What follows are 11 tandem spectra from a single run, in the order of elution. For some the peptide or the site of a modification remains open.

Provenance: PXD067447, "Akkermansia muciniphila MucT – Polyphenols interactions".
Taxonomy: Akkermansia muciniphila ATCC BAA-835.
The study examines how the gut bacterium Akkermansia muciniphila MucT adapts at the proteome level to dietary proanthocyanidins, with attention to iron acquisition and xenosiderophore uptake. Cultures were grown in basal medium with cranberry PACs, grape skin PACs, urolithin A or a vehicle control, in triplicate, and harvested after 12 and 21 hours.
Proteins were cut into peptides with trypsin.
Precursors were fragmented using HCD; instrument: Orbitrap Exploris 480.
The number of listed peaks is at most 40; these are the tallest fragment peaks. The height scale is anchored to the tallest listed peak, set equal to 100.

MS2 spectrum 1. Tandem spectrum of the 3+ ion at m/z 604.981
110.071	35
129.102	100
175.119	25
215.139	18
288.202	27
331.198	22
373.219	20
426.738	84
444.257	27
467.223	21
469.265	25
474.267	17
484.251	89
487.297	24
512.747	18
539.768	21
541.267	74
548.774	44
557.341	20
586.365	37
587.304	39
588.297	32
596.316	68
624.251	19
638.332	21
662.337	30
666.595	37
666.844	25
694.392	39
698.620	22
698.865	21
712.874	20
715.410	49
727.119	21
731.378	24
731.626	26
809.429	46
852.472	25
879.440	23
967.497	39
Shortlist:
1) MEKHTEVLQKDIGER 0.90
Modified residues: none; Calculated mass: 1811.9200 Da; Protein match: Peptidase M28 domain-containing protein (Amuc_0019, B2UL77); Location: 46-60; Organism: Akkermansia muciniphila; Observed mass: 1811.921 Da
Explained peaks: 548.774 -> b9^2+ | 110.071 -> H immonium | 175.119 -> y1 | 539.768 -> b9-H2O^2+ | 712.874 -> y12^2+ | 474.267 -> y4

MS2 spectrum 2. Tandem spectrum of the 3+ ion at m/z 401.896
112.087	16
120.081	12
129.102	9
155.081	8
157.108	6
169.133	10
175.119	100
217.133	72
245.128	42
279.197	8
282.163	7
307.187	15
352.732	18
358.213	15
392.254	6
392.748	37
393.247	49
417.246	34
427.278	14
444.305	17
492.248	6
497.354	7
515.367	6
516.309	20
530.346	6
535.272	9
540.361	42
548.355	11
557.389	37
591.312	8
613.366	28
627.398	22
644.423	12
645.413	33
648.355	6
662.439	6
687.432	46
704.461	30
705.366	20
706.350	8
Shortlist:
1) YKEAVPVLER 0.99
Modified residues: none; Calculated mass: 1202.6659 Da; Protein match: Tetratricopeptide TPR_2 repeat protein (Amuc_0544, B2UP12); Location: 475-484; Organism: Akkermansia muciniphila; Observed mass: 1202.666 Da
Explained peaks: 175.119 -> y1 | 417.246 -> y3 | 613.366 -> y5 | 516.309 -> y4 | 112.087 -> R-NH3 immonium | 307.187 -> y5^2+ | 591.312 -> b5 | 492.248 -> b4 | 157.108 -> y1-H2O

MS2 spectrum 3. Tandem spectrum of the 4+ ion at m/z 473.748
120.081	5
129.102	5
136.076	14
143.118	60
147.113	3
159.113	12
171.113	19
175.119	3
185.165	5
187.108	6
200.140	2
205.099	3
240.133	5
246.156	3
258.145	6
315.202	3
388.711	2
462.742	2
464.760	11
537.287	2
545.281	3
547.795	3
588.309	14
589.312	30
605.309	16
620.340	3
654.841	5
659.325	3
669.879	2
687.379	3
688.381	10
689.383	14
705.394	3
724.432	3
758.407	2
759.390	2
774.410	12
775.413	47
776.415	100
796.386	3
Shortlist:
1) YDGFAVSYKHPAAVAPAK 0.90
Modified residues: none; Calculated mass: 1890.9628 Da; Protein match: Tetratricopeptide repeat protein (Amuc_0543, B2UP11); Location: 310-327; Organism: Akkermansia muciniphila; Observed mass: 1890.963 Da
Explained peaks: 136.076 -> Y immonium | 120.081 -> F immonium | 129.102 -> y1-H2O | 705.394 -> y14^2+ | 724.432 -> y8 | 620.340 -> y12^2+ | 315.202 -> y3 | 147.113 -> y1 | 669.879 -> y13^2+ | 200.140 -> y2-H2O
Apparently also in the isolation window: GISVDNIAR (2+, m/z 472.76): 171.113 -> b2 | 175.119 -> y1 | 246.156 -> y2 | 258.145 -> b3 | 588.309 -> y5 | 687.379 -> y6 | 774.410 -> y7

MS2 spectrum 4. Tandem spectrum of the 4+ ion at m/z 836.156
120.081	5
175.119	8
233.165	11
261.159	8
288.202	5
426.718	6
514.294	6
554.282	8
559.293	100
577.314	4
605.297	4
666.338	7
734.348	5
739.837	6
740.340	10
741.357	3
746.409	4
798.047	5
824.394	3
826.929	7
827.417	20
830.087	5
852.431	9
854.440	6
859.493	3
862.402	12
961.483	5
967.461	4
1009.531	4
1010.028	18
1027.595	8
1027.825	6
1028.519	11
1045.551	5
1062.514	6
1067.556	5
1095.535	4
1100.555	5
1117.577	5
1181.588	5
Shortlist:
1) LFADYYKTHEAQAEVDKAAQTVQETNNTR 0.90
Modified residues: none; Calculated mass: 3340.5960 Da; Protein match: Outer membrane chaperone Skp (OmpH) (Amuc_0405, B2UND1); Location: 34-62; Organism: Akkermansia muciniphila; Observed mass: 3340.595 Da
Explained peaks: 827.417 -> b22^3+ | 862.402 -> y7 | 233.165 -> a2 | 1028.519 -> y19-H2O^2+ | 261.159 -> b2 | 175.119 -> y1 | 1062.514 -> y9 | 1027.825 -> y27^3+ | 120.081 -> F immonium | 734.348 -> y6 | 961.483 -> y8 | 605.297 -> y5

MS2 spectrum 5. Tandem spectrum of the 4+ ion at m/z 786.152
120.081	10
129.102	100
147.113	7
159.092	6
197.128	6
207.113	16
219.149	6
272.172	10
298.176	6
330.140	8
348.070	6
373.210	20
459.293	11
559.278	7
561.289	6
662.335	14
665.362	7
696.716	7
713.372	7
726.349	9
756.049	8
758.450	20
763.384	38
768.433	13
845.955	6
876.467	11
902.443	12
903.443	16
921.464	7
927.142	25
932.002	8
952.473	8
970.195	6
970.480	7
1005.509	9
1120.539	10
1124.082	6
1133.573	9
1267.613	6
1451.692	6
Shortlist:
1) SFKPVTPSNRYKVWPSFDEITTSTPEK 0.90
Modified residues: none; Calculated mass: 3140.5819 Da; Protein match: Large ribosomal subunit protein uL2 (rplB, B2UMT7); Location: 5-31; Organism: Akkermansia muciniphila; Observed mass: 3140.579 Da
Explained peaks: 129.102 -> y1-H2O | 763.384 -> y7 | 927.142 -> y24^3+ | 373.210 -> y3 | 207.113 -> a2 | 662.335 -> y6 | 876.467 -> y8 | 1120.539 -> y10 | 120.081 -> F immonium | 1005.509 -> y9 | 726.349 -> y13^2+ | 1133.573 -> b19^2+ | 756.049 -> b19^3+ | 147.113 -> y1 | 561.289 -> y5 | 197.128 -> int(PV) | 845.955 -> b14^2+ | 1451.692 -> y13 | 159.092 -> W immonium | 1267.613 -> y11 | 298.176 -> int(PVT)

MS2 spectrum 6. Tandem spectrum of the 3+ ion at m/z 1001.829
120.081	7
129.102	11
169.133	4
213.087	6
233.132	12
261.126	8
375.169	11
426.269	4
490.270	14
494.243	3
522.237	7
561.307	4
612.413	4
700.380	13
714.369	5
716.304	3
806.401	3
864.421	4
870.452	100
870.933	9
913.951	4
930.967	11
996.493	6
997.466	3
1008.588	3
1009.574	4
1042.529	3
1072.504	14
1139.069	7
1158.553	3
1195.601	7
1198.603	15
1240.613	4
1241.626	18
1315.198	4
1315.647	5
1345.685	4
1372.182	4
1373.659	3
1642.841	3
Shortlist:
1) M[+15.9949]INFPVSDWMPDAKIPSGPIQDKWSK 0.60
2) anything else 0.40
Observed mass: 3002.465 Da
Explained peaks: 1241.626 -> y22^2+ | 233.132 -> a2 | 375.169 -> b3 | 129.102 -> y1-H2O | 261.126 -> b2 | 522.237 -> b4 | 120.081 -> F immonium | 1372.182 -> y24^2+ | 494.243 -> a4 | 1042.529 -> y18^2+

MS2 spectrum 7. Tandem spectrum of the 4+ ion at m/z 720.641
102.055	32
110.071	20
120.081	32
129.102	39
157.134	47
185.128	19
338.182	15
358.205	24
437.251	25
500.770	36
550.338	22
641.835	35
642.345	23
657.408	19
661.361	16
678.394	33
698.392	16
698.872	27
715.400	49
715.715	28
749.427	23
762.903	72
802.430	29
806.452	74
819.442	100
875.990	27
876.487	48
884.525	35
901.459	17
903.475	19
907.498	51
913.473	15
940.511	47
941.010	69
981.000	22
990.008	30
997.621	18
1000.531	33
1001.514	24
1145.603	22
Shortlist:
1) VRVAMFDVAGVHIELLEPTSPESAIAK 0.90
Modified residues: none; Calculated mass: 2878.5263 Da; Protein match: Methylmalonyl-CoA epimerase (Amuc_0200, B2UM95); Location: 41-67; Organism: Akkermansia muciniphila; Observed mass: 2878.535 Da
Explained peaks: 819.442 -> b15^2+ | 762.903 -> b14^2+ | 941.010 -> b17^2+ 13C | 715.400 -> y7 | 876.487 -> b16^2+ 13C | 940.511 -> b17^2+ | 157.134 -> int(AI-CO) | 129.102 -> y1-H2O | 500.770 -> y10^2+ | 641.835 -> b12^2+ | 1000.531 -> y10 | 120.081 -> b2-NH3^2+ | 102.055 -> E immonium | 802.430 -> y8 | 875.990 -> b16^2+ | 358.205 -> y7^2+ | 1145.603 -> b11 | 110.071 -> H immonium | 185.128 -> int(AI) | 903.475 -> y9 | 901.459 -> b8-NH3 | 698.392 -> b13^2+

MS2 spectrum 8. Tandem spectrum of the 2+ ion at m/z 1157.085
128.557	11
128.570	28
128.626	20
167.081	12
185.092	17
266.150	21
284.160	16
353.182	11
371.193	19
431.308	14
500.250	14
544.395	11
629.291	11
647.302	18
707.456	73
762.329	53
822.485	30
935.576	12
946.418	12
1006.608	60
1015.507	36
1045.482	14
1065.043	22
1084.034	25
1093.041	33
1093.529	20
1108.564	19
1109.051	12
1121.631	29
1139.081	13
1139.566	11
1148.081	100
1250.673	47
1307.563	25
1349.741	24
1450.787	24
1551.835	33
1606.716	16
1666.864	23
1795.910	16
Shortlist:
1) ADPSVLFDGFQLTGLNNVSYR 0.60
2) anything else 0.40
Observed mass: 2312.155 Da
Explained peaks: 1148.081 -> precursor-H2O^2+ | 1015.507 -> y18^2+

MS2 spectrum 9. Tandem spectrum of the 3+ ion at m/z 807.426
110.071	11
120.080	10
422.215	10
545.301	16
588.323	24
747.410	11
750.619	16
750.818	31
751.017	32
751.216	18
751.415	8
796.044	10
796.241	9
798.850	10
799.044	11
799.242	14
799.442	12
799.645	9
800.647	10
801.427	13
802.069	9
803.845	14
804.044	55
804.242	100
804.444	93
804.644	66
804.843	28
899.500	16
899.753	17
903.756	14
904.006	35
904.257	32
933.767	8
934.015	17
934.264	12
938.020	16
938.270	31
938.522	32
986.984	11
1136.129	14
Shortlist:
1) ALFVGMEQAVREMRQAIDRLS 0.60
2) anything else 0.40
Observed mass: 2419.256 Da
Explained peaks: 545.301 -> y9^2+ | 801.427 -> precursor-H2O^3+ | 986.984 -> y17-NH3^2+ | 120.080 -> F immonium

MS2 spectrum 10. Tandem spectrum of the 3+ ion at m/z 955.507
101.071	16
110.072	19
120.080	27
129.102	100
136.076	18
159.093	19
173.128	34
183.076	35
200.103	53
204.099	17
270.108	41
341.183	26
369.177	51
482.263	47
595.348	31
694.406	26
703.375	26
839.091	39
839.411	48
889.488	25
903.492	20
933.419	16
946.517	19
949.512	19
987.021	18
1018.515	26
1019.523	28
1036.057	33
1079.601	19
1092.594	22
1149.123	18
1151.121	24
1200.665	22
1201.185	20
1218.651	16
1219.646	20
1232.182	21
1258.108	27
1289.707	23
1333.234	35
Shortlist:
1) AQPGDVILVMSNGGFEGIHAKLLEALNA 0.60
2) anything else 0.40
Observed mass: 2863.499 Da
Explained peaks: 200.103 -> b2 | 369.177 -> int(PGDV) | 482.263 -> int(PGDVI) | 270.108 -> int(PGD) | 183.076 -> b2-NH3 | 595.348 -> int(PGDVIL) | 120.080 -> F immonium | 1092.594 -> y21^2+ | 1079.601 -> y10 | 949.512 -> precursor-H2O^3+ | 110.072 -> H immonium | 1149.123 -> y22^2+ | 204.099 -> y2 | 101.071 -> Q immonium

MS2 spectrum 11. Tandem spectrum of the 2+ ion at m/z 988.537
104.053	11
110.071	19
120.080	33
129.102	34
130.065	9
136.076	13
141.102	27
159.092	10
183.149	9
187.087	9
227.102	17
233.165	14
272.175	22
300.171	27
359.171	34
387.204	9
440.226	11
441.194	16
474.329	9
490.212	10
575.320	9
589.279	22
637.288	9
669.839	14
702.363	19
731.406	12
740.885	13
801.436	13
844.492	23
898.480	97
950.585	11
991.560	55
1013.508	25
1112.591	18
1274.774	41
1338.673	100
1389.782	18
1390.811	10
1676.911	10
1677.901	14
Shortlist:
1) LWSAEDPNLYTLVLTLK 0.90
Modified residues: none; Calculated mass: 1975.0666 Da; Protein match: beta-galactosidase (Amuc_0824, B2UQC2); Location: 366-382; Organism: Akkermansia muciniphila; Observed mass: 1975.059 Da
Explained peaks: 1274.774 -> y11 | 129.102 -> y1-H2O | 300.171 -> b2 | 272.175 -> a2 | 1677.901 -> y15 13C | 136.076 -> Y immonium | 950.585 -> y8 | 440.226 -> b4-H2O | 159.092 -> W immonium | 1676.911 -> y15 | 474.329 -> y4 | 387.204 -> b3
Apparently also in the isolation window: FIGVKEAVFPFNMFPEVDPVLGPEMR (3+, m/z 989.17): 589.279 -> y5 | 702.363 -> y6 | 844.492 -> b8 | 898.480 -> y8 | 991.560 -> b9 | 1013.508 -> y9 | 1338.673 -> y12